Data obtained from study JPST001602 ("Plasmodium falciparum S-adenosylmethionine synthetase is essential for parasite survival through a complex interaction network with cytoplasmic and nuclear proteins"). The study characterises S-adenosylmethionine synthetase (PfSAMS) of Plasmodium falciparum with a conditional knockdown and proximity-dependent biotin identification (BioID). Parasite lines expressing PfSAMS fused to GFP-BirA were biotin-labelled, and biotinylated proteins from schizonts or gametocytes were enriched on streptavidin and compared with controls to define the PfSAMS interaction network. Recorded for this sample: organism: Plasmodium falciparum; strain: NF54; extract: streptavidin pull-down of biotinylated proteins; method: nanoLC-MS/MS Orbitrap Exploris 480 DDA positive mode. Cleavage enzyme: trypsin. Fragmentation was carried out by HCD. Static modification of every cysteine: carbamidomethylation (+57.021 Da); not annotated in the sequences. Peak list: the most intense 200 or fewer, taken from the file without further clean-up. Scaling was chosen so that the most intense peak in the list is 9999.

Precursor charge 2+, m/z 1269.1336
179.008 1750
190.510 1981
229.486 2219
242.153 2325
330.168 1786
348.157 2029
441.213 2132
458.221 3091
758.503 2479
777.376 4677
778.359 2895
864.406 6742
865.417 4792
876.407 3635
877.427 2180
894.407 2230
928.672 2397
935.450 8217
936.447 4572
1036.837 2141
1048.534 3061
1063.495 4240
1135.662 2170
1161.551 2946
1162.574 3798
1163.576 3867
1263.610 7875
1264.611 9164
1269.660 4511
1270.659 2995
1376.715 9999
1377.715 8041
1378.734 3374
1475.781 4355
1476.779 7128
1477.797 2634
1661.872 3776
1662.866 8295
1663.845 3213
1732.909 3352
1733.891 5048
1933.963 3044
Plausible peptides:
1) TDLQFEAAWVITNIASGSQEQTK [0.99]
Formula: C111H173N29O39; Theoretical neutral mass: 2536.2445 Da; Mass error: +3.2 ppm; Share of listed intensity explained: 64%; Precursor neutral mass: 2536.253 Da
Ions assigned: 242.153: internal LQ; 330.168: b_3; 348.157: internal FEA; 458.221: b_4; 777.376: y_7; 864.406: y_8; 865.417: y_8 iso1; 876.407: b_8; 935.450: y_9; 936.447: y_9 iso1; 1048.534: y_10; 1161.551: b_10; 1162.574: y_11; 1163.576: y_11 iso1; 1263.610: y_12; 1264.611: y_12 iso1; 1376.715: y_13; 1377.715: y_13 iso1; 1475.781: y_14; 1476.779: y_14 iso1; 1661.872: y_15; 1732.909: y_16